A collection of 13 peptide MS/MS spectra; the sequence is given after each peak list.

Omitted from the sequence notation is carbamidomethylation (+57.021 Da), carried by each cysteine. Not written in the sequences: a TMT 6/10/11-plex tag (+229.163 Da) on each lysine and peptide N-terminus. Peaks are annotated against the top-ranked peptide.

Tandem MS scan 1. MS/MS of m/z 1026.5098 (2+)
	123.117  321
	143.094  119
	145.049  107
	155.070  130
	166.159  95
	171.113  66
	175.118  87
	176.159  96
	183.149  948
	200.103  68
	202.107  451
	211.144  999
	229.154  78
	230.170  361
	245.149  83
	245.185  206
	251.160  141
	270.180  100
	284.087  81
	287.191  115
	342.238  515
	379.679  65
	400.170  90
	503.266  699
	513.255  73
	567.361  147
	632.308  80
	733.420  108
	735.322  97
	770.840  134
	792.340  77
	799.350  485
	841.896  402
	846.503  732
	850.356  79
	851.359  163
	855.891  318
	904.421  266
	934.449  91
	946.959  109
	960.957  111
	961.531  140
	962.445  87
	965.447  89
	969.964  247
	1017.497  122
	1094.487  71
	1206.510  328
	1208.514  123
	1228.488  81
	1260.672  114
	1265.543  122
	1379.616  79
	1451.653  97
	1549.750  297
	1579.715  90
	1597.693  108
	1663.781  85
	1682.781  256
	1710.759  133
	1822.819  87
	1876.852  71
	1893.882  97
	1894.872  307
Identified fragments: 503.266 [b3], 342.238 [y3], 230.170 [cleaved tag], 1549.750 [y15], 245.185 [y2], 961.531 [y10], 1017.497 [precursor-H2O 2+], 287.191 [b1], 1260.672 [y13], 1597.693 [b14], 934.449 [a7], 962.445 [b7], 1228.488 [b9], 632.308 [b4], 792.340 [b5], 200.103 [internal-AAG]
Hits: {"GTDECGIEDGLAAGLPLL and a sodium ion in place of a proton (+21.982 Da), position not fixed by the fragments": "90%"}
Protein's organism: Nematostella vectensis

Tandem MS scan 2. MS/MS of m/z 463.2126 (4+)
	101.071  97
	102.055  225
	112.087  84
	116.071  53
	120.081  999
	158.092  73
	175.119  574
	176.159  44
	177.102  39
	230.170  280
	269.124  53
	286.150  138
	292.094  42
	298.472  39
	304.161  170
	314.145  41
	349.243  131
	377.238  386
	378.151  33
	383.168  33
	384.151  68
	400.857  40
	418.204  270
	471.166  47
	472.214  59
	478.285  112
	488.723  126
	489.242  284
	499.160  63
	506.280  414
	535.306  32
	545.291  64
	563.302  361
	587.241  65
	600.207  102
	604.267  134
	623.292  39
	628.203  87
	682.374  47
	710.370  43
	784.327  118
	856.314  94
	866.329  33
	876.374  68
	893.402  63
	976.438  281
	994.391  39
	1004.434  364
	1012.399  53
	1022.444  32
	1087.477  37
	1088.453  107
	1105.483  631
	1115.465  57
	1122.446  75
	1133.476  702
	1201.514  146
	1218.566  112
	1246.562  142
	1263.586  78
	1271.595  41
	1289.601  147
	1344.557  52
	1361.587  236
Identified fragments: 120.081 [imm(F)], 1133.476 [b7], 1105.483 [a7], 175.119 [y1], 506.280 [b2], 377.238 [b1], 563.302 [b3], 489.242 [y4], 230.170 [cleaved tag], 418.204 [y3], 1361.587 [b9], 102.055 [imm(E)], 304.161 [y2], 1246.562 [b8], 286.150 [y2-H2O], 604.267 [y5], 349.243 [a1], 1218.566 [a8], 478.285 [a2], 101.071 [imm(Q)], 112.087 [imm(R-NH3)], 1122.446 [y9-H2O], 158.092 [y1-NH3], 587.241 [y5-NH3], 545.291 [b3-H2O], 472.214 [y4-NH3], 1115.465 [b7-H2O], 1012.399 [y8], 1344.557 [y11], 682.374 [a4], 710.370 [b4], 994.391 [y8-H2O], 866.329 [y7-H2O], 535.306 [a3]
Hits: {"FEGFQQELDANER, carrying a calcium ion in place of two protons (+37.947 Da) at an undetermined site": "90%"}
Protein's organism: Nematostella vectensis

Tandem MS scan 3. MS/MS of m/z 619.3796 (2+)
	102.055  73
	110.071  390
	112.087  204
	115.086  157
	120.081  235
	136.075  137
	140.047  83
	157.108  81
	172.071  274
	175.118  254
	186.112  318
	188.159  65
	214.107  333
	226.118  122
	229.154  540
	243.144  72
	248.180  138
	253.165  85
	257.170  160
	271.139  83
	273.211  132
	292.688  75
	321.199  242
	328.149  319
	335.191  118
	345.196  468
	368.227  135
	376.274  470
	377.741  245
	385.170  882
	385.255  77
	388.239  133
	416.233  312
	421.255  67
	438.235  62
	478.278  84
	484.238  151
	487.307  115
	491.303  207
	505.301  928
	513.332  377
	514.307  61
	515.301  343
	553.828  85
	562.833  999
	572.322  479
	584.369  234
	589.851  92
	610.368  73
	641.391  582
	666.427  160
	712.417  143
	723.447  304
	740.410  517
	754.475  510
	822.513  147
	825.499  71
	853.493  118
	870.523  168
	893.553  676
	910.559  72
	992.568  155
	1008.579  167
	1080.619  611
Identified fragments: 505.301 [b8 2+], 893.553 [y9], 229.154 [y2], 740.410 [b6], 572.322 [b4], 345.196 [b1], 515.301 [b3], 416.233 [b2], 723.447 [y7], 112.087 [imm(R-NH3)], 666.427 [y6], 992.568 [b8-NH3], 822.513 [y8], 712.417 [a6], 368.227 [y3-NH3], 388.239 [a2], 226.118 [internal-GPA], 853.493 [b7], 487.307 [a3], 553.828 [b9 2+], 385.255 [y3], 610.368 [precursor-H2O 2+], 825.499 [a7]
Hits: {"DAVGPAIRPL": "99%"}
Specificity: one end was not made by the enzyme | Stretches of unproven order: P5-A6

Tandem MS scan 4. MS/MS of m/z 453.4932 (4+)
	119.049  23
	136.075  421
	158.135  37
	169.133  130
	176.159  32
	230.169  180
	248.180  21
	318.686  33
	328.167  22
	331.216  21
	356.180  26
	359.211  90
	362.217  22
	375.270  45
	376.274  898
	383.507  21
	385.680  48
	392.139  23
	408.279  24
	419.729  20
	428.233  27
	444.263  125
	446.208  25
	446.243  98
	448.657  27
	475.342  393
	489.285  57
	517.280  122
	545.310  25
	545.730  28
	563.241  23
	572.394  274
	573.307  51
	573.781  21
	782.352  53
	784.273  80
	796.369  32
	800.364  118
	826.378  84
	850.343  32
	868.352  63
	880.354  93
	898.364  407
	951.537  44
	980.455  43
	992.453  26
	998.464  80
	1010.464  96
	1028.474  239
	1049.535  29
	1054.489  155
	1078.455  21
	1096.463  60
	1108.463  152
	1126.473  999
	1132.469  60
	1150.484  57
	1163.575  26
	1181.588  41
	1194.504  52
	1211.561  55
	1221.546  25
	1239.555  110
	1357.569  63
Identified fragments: 1126.473 [b8], 376.274 [y1], 475.342 [y2], 572.394 [y3], 230.169 [cleaved tag], 1108.463 [b8-H2O], 517.280 [b3], 1239.555 [b9], 446.243 [b2], 359.211 [b1], 489.285 [a3], 1211.561 [a9], 951.537 [y6], 1181.588 [y8], 1049.535 [y7-NH3], 428.233 [b2-H2O], 1163.575 [y8-H2O], 1221.546 [b9-H2O], 331.216 [a1], 419.729 [y5 2+]
Hits: {"ESALDDLDLPVK + a calcium ion in place of two protons (+37.947 Da) (site open)": "90%"}
Protein's organism: Nematostella vectensis

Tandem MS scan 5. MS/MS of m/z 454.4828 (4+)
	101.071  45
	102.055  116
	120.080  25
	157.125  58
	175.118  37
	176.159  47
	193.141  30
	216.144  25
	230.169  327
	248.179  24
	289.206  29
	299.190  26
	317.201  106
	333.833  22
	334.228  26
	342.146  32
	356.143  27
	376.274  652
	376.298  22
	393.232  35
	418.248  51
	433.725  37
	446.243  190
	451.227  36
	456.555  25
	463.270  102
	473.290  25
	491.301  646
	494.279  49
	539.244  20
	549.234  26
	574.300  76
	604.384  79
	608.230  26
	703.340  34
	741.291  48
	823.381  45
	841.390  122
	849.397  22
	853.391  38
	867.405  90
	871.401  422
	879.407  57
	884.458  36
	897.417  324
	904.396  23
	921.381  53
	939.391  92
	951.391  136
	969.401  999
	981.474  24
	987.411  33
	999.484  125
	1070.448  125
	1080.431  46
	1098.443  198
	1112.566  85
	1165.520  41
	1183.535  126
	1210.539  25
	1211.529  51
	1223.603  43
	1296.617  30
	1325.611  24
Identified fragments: 969.401 [b6], 376.274 [y1], 491.301 [y2], 230.169 [cleaved tag], 1098.443 [b7], 446.243 [b2], 951.391 [b6-H2O], 1183.535 [a8], 1070.448 [a7], 999.484 [y6], 102.055 [imm(E)], 317.201 [b1], 1112.566 [y7], 604.384 [y3], 574.300 [b3], 1211.529 [b8], 418.248 [a2], 1080.431 [b7-H2O], 101.071 [imm(Q)], 1223.603 [y8-H2O], 703.340 [b4], 289.206 [a1], 473.290 [y2-H2O], 981.474 [y6-H2O]
Hits: {"SEQELDELLDK with a calcium ion in place of two protons (+37.947 Da); the site is not settled": "90%"}
Protein's organism: Nematostella vectensis

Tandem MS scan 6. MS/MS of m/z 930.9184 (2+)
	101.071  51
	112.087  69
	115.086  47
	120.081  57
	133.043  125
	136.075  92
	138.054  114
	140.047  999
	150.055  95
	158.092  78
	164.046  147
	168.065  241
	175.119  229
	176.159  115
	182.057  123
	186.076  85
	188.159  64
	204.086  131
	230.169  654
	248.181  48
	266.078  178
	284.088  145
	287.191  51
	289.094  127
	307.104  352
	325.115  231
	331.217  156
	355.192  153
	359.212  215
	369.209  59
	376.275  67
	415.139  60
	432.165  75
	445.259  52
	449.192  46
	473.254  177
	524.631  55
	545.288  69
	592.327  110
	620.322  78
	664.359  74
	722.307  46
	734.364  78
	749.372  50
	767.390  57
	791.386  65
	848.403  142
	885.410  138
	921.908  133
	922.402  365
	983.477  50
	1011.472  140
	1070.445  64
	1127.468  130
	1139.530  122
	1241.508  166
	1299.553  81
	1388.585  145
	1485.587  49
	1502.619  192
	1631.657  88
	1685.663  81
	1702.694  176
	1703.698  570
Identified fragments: 230.169 [cleaved tag], 922.402 [precursor-NH3 2+], 175.119 [y1], 359.212 [b1], 1502.619 [y12], 473.254 [b2], 1241.508 [y10], 331.217 [a1], 1388.585 [y11], 848.403 [b6], 1011.472 [b7], 921.908 [precursor-H2O 2+], 1127.468 [y9], 133.043 [imm(C(cam))], 1139.530 [b8], 592.327 [a3], 136.075 [imm(Y)], 1299.553 [b9], 620.322 [b3], 158.092 [y1-NH3], 734.364 [b4], 432.165 [y3-NH3], 112.087 [imm(R-NH3)], 791.386 [b5], 1070.445 [y8], 120.081 [imm(F)], 445.259 [a2], 101.071 [imm(Q)], 983.477 [a7], 1485.587 [y12-NH3], 449.192 [y3], 722.307 [y5]
Hits: {"ENFNGGYQCICNR": "99%"}
Protein's organism: Nematostella vectensis | Specificity: one end was not made by the enzyme | Stretches of unproven order: C11-N12

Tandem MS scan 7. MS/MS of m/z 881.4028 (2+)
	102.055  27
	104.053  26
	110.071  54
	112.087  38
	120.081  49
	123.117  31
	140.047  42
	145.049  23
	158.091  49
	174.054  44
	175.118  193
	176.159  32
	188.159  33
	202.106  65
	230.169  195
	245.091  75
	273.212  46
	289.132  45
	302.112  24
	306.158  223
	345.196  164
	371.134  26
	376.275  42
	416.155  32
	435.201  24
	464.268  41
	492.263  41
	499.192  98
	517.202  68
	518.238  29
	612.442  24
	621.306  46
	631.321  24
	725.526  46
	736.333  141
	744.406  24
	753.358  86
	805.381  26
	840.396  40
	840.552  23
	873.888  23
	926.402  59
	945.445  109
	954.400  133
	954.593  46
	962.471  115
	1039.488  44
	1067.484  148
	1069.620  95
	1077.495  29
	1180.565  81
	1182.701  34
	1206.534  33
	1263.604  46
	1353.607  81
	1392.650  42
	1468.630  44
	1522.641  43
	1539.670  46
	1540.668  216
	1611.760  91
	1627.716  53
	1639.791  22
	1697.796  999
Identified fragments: 306.158 [y2], 230.169 [cleaved tag], 175.118 [y1], 345.196 [b1], 1067.484 [b6], 736.333 [b4], 954.400 [b5], 962.471 [y7-CH4SO], 1353.607 [y10-CH4SO], 1180.565 [b7], 926.402 [a5], 120.081 [imm(F)], 158.091 [y1-NH3], 1263.604 [b8-CH4SO], 621.306 [b3], 289.132 [y2-NH3], 1039.488 [a6], 1392.650 [b9-CH4SO], 492.263 [b2], 464.268 [a2], 112.087 [imm(R-NH3)], 1206.534 [y9-CH4SO], 518.238 [y4-CH4SO], 1077.495 [y8-CH4SO], 102.055 [imm(E)], 104.053 [imm(M)], 744.406 [y6-CH4SO], 435.201 [y3], 631.321 [y5-CH4SO]
Hits: {"DFEDW[+31.9898]LLM[+15.9949]EMR": "90%"}
Stretches of unproven order: none

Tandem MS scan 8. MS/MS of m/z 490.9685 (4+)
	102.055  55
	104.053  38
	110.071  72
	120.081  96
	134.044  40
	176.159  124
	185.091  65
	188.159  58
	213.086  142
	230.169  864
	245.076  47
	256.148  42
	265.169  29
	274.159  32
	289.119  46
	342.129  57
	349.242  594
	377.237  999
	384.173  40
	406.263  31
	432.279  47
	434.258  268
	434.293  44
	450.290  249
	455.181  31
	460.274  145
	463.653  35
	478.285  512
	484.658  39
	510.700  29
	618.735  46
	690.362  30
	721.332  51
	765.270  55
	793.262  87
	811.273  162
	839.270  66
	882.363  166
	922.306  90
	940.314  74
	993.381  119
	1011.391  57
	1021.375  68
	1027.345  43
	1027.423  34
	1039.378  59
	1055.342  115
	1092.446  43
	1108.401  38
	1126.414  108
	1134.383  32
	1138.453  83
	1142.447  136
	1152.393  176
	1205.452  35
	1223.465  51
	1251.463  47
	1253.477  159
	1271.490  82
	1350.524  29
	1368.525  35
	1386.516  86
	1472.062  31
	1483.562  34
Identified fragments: 377.237 [b1], 230.169 [cleaved tag], 349.242 [a1], 478.285 [b2], 450.290 [a2], 882.363 [y7], 1253.477 [y10-H2O], 460.274 [b2-H2O], 213.086 [internal-PD], 1142.447 [y9], 120.081 [imm(F)], 1386.516 [y11], 1271.490 [y10], 110.071 [imm(H)], 185.091 [internal-PD-CO], 342.129 [internal-PDE], 102.055 [imm(E)], 245.076 [internal-DE], 134.044 [y1], 104.053 [imm(M)], 1483.562 [y12], 690.362 [b4]
Hits: {"FTPDEMEVFHEVVD and a calcium ion in place of two protons (+37.947 Da), position not fixed by the fragments": "90%"}

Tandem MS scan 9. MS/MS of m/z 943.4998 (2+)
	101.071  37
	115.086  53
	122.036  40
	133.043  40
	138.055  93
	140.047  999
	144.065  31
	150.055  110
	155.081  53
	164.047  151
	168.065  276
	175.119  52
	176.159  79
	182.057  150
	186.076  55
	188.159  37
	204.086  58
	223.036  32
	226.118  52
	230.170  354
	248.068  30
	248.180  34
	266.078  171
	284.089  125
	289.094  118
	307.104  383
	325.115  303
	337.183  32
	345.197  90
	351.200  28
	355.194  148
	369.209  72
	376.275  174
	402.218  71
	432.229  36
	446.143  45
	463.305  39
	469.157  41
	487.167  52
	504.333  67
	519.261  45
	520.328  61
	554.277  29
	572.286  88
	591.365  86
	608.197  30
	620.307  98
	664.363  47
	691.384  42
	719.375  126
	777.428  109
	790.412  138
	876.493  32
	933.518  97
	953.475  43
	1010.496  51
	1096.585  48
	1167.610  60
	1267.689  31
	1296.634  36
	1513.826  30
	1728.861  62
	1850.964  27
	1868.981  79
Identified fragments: 230.170 [cleaved tag], 376.275 [y1], 790.412 [b6], 719.375 [b5], 777.428 [y6], 620.307 [b4], 933.518 [y8], 345.197 [b1], 591.365 [y4], 520.328 [y3], 1167.610 [y10], 1010.496 [b8], 1096.585 [y9], 519.261 [b3], 953.475 [b7], 691.384 [a5], 463.305 [y2], 432.229 [b2], 876.493 [y7]
Hits: {"DSSTVAYGVGEAGSK": "99%"}
Protein's organism: Nematostella vectensis | Specificity: one end was not made by the enzyme | Stretches of unproven order: G10-E11

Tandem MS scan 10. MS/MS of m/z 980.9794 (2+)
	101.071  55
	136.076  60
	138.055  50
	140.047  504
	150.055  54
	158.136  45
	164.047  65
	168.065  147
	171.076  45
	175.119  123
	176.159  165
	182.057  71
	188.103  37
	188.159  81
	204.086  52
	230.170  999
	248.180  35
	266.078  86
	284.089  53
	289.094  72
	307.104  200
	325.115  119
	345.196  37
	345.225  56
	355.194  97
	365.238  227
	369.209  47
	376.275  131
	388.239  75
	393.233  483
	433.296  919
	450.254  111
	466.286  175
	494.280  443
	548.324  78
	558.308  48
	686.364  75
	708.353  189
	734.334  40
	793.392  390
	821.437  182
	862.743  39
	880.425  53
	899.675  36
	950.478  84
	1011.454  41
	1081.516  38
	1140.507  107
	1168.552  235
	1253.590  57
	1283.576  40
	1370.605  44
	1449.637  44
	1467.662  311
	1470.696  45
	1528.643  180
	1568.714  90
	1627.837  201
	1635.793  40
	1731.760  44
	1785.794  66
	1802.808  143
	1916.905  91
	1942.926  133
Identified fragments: 230.170 [cleaved tag], 433.296 [y2], 393.233 [b1], 494.280 [b2], 793.392 [b5], 1467.662 [y11], 1168.552 [y8], 365.238 [a1], 708.353 [y4], 821.437 [y5], 1528.643 [b11], 466.286 [a2], 376.275 [y1], 1140.507 [b8], 1568.714 [y12], 950.478 [y6], 548.324 [y3], 136.076 [imm(Y)], 1253.590 [b9], 880.425 [b6], 1370.605 [y10], 1011.454 [b7], 734.334 [y11 2+], 1283.576 [y9], 1081.516 [y7]
Hits: {"YTPSN[+0.9840]SMELCDGK": "99%"}
Protein's organism: Nematostella vectensis | Stretches of unproven order: none

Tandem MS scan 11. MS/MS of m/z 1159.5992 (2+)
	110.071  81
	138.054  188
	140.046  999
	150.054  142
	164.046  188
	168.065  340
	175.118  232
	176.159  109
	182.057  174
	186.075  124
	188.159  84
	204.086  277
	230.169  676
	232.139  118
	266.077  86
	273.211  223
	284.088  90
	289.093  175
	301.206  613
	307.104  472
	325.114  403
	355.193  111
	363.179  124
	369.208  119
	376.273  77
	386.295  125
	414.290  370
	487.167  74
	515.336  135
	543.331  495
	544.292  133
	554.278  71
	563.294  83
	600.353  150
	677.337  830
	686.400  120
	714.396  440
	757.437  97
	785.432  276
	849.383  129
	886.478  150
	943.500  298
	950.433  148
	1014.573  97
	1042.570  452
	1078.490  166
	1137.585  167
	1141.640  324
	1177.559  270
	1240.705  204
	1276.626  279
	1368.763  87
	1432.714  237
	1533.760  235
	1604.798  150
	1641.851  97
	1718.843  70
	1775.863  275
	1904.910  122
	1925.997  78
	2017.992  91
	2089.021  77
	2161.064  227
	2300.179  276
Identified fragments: 677.337 [y6], 230.169 [cleaved tag], 301.206 [b1], 543.331 [b3], 1042.570 [b9], 714.396 [b5], 414.290 [b2], 1141.640 [b10], 943.500 [b8], 1276.626 [y12], 785.432 [b6], 1775.863 [y18], 1177.559 [y11], 1432.714 [y14], 1533.760 [y15], 175.118 [y1], 273.211 [a1], 1240.705 [b11], 1078.490 [y10], 1604.798 [y16], 886.478 [b7], 600.353 [b4], 950.433 [y9], 515.336 [a3], 849.383 [y8], 386.295 [a2], 363.179 [y3], 1904.910 [y19], 686.400 [a5], 232.139 [y2], 1014.573 [a9], 1641.851 [b15], 757.437 [a6], 2017.992 [y20], 1368.763 [b12], 563.294 [y5], 1718.843 [y17]
Hits: {"ALEGNATGVVVQTGDNTVMGR": "99%"}
Protein's organism: Nematostella vectensis | Specificity: one end was not made by the enzyme | Stretches of unproven order: G14-D15, T17-V18

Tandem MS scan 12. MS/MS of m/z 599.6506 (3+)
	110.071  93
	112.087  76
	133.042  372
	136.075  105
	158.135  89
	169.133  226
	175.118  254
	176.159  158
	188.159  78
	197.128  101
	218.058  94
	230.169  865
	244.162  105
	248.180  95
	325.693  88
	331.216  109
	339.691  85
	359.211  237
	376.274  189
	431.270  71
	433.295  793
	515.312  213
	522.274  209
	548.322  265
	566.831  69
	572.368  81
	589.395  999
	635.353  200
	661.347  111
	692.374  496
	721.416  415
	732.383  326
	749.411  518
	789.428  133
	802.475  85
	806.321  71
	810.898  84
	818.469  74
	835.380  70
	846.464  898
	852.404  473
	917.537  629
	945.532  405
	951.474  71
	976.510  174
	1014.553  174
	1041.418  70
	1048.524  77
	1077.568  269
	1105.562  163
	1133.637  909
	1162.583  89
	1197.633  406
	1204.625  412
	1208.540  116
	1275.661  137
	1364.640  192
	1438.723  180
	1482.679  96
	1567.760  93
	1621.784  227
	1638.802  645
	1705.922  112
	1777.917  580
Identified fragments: 846.464 [b5], 230.169 [cleaved tag], 433.295 [y2], 917.537 [a6], 749.411 [b4], 692.374 [y5], 852.404 [y6], 721.416 [a4], 945.532 [b6], 133.042 [imm(C(cam))], 732.383 [b4-NH3], 1077.568 [a7], 548.322 [y3], 515.312 [b2], 635.353 [y4], 1364.640 [b10], 376.274 [y1], 1105.562 [b7], 661.347 [b3-NH3], 136.075 [imm(Y)], 1162.583 [b8], 339.691 [b3 2+], 1048.524 [y8], 112.087 [imm(R-NH3)], 818.469 [a5], 951.474 [y7], 835.380 [y6-NH3]
Hits: {"REYAPVCGSDGK": "99%"}
Specificity: one end was not made by the enzyme | Stretches of unproven order: R1-E2

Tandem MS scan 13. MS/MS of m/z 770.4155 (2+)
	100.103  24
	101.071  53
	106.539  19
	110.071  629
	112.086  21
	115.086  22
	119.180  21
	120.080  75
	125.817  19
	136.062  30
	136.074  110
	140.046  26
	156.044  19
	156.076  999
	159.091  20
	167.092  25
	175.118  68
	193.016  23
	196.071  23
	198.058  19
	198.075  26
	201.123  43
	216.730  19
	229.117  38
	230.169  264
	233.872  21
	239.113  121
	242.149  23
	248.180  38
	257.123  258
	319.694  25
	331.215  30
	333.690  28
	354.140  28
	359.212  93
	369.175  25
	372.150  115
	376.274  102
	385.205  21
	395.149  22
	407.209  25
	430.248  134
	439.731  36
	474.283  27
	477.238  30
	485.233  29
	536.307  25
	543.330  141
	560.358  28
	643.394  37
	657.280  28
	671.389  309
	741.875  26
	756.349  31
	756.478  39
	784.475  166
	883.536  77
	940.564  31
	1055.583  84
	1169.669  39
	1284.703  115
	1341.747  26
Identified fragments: 156.076 [y1], 110.071 [imm(H)], 671.389 [b4], 230.169 [cleaved tag], 257.123 [y2], 784.475 [b5], 543.330 [b3], 430.248 [b2], 239.113 [y2-H2O], 372.150 [y3], 359.212 [b1], 1055.583 [b8], 883.536 [b6], 101.071 [imm(Q)], 201.123 [internal-DI-CO], 756.478 [a5], 229.117 [internal-DI], 643.394 [a4], 940.564 [b7], 756.349 [y7], 331.215 [a1], 485.233 [y4], 354.140 [y3-H2O], 657.280 [y6], 242.149 [internal-LQ], 385.205 [internal-IVGD]
Hits: {"EALQIVGDIDTH": "99%"}
Protein's organism: Nematostella vectensis | Specificity: one end was not made by the enzyme | Stretches of unproven order: none

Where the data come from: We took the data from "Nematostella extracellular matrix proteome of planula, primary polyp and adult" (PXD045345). This sample is of Nematostella vectensis origin. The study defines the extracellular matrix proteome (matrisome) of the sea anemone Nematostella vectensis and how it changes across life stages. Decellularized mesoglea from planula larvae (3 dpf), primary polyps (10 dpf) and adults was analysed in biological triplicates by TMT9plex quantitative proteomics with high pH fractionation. Protease for the digest: trypsin. Run on Q Exactive.